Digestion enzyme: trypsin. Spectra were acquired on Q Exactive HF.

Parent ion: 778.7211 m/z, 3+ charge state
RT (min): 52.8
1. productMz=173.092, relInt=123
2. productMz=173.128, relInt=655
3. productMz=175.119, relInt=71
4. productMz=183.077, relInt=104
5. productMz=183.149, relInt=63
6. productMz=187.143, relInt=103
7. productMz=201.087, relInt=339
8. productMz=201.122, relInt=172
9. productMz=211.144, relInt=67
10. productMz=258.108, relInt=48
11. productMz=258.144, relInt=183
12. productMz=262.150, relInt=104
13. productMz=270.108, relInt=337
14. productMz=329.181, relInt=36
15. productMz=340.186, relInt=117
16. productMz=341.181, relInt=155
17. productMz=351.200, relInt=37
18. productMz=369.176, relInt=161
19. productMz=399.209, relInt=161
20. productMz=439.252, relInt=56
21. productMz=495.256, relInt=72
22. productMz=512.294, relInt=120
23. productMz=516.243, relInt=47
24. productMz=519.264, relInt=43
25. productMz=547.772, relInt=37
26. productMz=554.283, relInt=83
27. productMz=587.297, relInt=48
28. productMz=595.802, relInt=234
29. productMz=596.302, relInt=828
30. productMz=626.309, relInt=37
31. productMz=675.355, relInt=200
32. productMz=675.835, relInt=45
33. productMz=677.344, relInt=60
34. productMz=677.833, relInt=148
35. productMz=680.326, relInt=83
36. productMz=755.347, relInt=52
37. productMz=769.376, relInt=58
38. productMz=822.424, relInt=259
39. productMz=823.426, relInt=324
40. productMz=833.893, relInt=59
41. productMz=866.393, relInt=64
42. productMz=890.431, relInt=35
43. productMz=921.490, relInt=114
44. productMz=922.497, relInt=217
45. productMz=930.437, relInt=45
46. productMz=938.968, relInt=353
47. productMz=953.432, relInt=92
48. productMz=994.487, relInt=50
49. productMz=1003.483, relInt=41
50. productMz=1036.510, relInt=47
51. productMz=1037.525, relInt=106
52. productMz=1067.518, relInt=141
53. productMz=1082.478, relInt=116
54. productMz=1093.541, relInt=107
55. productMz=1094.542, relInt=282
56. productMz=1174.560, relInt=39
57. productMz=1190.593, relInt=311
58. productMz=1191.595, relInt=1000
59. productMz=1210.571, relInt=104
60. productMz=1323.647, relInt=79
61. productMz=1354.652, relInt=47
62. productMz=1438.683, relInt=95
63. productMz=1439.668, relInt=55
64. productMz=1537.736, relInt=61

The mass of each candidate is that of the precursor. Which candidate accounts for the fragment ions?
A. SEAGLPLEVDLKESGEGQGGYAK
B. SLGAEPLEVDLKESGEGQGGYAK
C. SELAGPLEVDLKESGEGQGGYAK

Pick B, SLGAEPLEVDLKESGEGQGGYAK.

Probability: 0.99
Fragment matches: a2 at 173.128, b2 at 201.122, internal GAE at 258.108, b3 at 258.144, b4 at 329.181, internal EPL at 340.186, internal PLEV at 439.252, y5 at 495.256, internal PLEVD at 554.283, y7 at 680.326, y15(2+) at 769.376, y16(2+) at 833.893, y9 at 866.393, y17(2+) at 890.431, y18-17(2+) at 930.437, y18(2+) at 938.968, y10 at 953.432, y19-18(2+) at 994.487, y19(2+) at 1003.483, y21(2+) at 1067.518, y11 at 1082.478, b22(2+) at 1094.542, y12 at 1210.571, y13 at 1323.647, y14 at 1438.683, y15 at 1537.736